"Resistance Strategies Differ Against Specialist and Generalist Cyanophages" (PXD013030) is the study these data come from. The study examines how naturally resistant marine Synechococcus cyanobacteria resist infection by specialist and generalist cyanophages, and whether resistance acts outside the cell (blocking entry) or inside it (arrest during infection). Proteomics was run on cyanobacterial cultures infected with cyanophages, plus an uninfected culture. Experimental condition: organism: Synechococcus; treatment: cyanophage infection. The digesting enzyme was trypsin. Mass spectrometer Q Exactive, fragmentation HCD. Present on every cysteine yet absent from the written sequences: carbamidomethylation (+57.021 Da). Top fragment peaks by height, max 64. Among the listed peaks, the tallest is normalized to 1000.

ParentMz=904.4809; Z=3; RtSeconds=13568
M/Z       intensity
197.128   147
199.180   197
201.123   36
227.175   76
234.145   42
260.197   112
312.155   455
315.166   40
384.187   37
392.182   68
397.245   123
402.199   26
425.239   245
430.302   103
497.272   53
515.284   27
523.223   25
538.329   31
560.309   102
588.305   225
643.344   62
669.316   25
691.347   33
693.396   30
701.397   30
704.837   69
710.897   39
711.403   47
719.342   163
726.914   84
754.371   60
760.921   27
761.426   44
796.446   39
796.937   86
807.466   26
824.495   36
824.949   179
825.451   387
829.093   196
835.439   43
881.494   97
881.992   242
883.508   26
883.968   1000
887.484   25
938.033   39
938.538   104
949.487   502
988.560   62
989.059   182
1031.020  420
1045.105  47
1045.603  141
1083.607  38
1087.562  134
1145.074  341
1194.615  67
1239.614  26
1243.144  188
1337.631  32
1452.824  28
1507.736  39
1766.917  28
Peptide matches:
- LIPVDLYMPGCPPRPEAIFDAVIK (high)
Modifications: only the fixed ones
Molecular formula: C126H199N29O33S2
Calculated monoisotopic mass: 2710.4227 Da
Mass error: -0.7 ppm
Bond coverage: 11 of 23
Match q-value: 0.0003
Measured neutral mass: 2710.421 Da
Order not shown by the fragments: G10-C11, P12-D20, A21-V22, I23-K24
What each peak is:
197.128,PV internal
199.180,a2
227.175,b2
260.197,y2
312.155,PVD internal
392.182,DLY internal
425.239,IPVD internal
430.302,y4
523.223,DLYM internal
538.329,b5
588.305,PVDLY internal
719.342,PVDLYM internal
726.914,y13^2
829.093,y22^3
835.439,y15^2
883.968,y16^2
949.487,y17^2
1031.020,y18^2
1087.562,y19^2
1145.074,y20^2
1194.615,y21^2
1243.144,y22^2
1452.824,y13
1766.917,y16